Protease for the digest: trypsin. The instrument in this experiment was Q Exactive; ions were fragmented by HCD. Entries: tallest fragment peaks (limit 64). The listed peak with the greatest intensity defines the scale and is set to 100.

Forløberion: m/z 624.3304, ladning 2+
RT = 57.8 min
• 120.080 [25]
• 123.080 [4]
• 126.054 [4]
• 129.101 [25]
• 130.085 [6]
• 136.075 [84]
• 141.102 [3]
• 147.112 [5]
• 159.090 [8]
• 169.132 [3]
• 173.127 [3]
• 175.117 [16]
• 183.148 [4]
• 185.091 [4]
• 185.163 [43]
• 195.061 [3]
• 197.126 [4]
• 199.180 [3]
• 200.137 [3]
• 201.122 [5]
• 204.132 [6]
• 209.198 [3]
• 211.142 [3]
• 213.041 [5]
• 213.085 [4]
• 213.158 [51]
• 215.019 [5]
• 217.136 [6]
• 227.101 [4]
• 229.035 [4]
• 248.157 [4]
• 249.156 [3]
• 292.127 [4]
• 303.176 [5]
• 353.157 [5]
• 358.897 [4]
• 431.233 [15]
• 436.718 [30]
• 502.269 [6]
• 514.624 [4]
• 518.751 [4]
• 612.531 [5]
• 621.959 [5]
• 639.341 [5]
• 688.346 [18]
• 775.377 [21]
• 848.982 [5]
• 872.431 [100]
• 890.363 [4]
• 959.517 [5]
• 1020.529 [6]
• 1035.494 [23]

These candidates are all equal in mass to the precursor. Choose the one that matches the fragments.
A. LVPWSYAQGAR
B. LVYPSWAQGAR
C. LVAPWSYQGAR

B, i.e. LVYPSWAQGAR.

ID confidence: very strong, 99%
Marked peaks:
mz,ion
175.117,y1
303.176,y3
431.233,y4
502.269,y5
688.346,y6
775.377,y7
872.431,y8
436.718,y8++
1035.494,y9
213.158,b2
185.163,a2
185.091,internal-PS
136.075,immonium Y
159.090,immonium W